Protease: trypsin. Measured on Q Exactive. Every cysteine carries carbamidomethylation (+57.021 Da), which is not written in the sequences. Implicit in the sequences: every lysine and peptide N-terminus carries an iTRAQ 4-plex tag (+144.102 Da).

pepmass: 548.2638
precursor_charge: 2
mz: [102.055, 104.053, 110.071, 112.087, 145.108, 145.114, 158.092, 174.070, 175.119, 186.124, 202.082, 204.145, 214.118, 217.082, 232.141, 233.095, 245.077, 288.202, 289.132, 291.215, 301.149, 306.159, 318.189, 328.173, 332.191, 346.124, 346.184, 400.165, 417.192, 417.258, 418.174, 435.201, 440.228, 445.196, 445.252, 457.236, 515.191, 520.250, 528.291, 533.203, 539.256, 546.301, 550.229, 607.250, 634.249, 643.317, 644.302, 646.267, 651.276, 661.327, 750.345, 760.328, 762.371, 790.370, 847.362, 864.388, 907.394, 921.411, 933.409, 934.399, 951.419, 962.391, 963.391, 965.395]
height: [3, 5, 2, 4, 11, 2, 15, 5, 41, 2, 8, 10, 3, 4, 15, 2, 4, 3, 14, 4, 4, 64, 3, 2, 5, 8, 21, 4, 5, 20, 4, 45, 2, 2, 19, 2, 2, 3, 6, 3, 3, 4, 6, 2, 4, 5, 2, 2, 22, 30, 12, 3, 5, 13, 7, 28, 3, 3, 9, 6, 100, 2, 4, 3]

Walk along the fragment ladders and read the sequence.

Precursor neutral mass is 1094.513 Da (m/z 548.2638, charge state 2+).

y ladder (C-terminus first), start = water + proton (19.018):
y1 175.119: +156.101 = R
y2 306.159: +131.040 = M
y3 435.201: +129.042 = E
y4 550.229: +115.028 = D
y5 651.276: +101.047 = T
y6 750.345: +99.069 = V
y7 864.388: +114.043 = N
Difference between MH+ and the last y ion: 231.13 = S with the terminal +144.10

The b series is read from the N-terminus and starts from a proton (1.007):
b1 232.141: +231.134 = S with the terminal +144.10
b2 346.184: +114.043 = N
b3 445.252: +99.068 = V
b4 546.301: +101.049 = T
b5 661.327: +115.026 = D
b6 790.370: +129.043 = E
b7 921.411: +131.041 = M
Delta (MH+ - H2O - last b): 156.10 = R

Record: peptide SNVTDEMR, matched; mass 1094.515 Da, calculated.

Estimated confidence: very high, 99%
Peaks accounted for:
m/z 306.159: y2
m/z 435.201: y3
m/z 175.119: y1
m/z 661.327: b5
m/z 864.388: y7
m/z 651.276: y5
m/z 346.184: b2
m/z 417.258: a3
m/z 445.252: b3
m/z 158.092: y1-NH3
m/z 232.141: b1
m/z 289.132: y2-NH3
m/z 790.370: b6
m/z 750.345: y6
m/z 145.108: cleaved tag
m/z 204.145: a1
m/z 346.124: int TDE
m/z 847.362: y7-NH3
m/z 528.291: b4-H2O
m/z 550.229: y4
m/z 417.192: y3-H2O
m/z 643.317: b5-H2O
m/z 104.053: imm. M
m/z 762.371: a6
m/z 245.077: int DE
m/z 546.301: b4
m/z 217.082: int TD
m/z 112.087: imm. R-NH3
m/z 418.174: y3-NH3
m/z 634.249: y5-NH3
m/z 533.203: y4-NH3
m/z 318.189: a2
m/z 214.118: int NV
m/z 921.411: b7
m/z 539.256: parent-H2O(2+)
m/z 102.055: imm. E
m/z 186.124: int NV-CO
m/z 445.196: int VTDE
m/z 644.302: b5-NH3
m/z 328.173: b2-H2O